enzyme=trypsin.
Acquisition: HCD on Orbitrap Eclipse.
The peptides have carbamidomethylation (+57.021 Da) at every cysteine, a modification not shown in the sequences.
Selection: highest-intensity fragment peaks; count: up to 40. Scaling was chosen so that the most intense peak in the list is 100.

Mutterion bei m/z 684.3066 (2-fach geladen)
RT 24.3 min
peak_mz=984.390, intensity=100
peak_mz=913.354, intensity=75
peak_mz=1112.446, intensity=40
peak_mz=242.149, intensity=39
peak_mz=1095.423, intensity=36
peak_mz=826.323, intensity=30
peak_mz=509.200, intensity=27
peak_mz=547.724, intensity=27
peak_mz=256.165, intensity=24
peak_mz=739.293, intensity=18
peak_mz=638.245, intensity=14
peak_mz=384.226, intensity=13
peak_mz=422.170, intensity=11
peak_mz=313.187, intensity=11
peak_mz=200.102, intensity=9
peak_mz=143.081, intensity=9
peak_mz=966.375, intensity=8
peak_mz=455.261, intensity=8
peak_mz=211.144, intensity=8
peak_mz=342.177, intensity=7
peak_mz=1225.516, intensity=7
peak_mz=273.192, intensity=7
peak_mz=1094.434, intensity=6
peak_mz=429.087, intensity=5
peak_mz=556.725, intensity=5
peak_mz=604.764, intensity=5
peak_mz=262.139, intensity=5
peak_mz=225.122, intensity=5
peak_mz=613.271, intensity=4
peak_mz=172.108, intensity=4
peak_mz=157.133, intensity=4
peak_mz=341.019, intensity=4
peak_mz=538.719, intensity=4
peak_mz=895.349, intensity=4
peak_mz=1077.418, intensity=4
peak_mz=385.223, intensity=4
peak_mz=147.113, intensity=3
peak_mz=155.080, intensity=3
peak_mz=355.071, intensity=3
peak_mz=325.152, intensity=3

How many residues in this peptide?
13 amino acid residues.

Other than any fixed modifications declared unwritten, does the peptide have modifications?
No, none.

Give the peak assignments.
143.081: b2
147.113: y1
172.108: internal-QA-CO
200.102: internal-QA
242.149: internal-IQ
256.165: b3
262.139: y2
313.187: internal-AIQ
384.226: b4
422.170: y3
455.261: b5
509.200: y4
547.724: y10-H2O++
556.725: y10++
604.764: y11-NH3++
613.271: y11++
638.245: y5
739.293: y6
826.323: y7
895.349: y8-H2O
913.354: y8
966.375: y9-H2O
984.390: y9
1094.434: y10-H2O
1095.423: y10-NH3
1112.446: y10

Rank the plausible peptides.
AAIQASSTESCDK (high)

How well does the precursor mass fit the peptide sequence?
The mass error is -3.5 ppm, as the calculated m/z is 684.3090.

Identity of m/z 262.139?
The ion y2 gives the peak at m/z 262.139; it corresponds to the last 2 residues (DK), charge 1+.

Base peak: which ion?
The signal at m/z 984.390 is annotated y9: the last 9 residues (ASSTESCDK), charge 1+.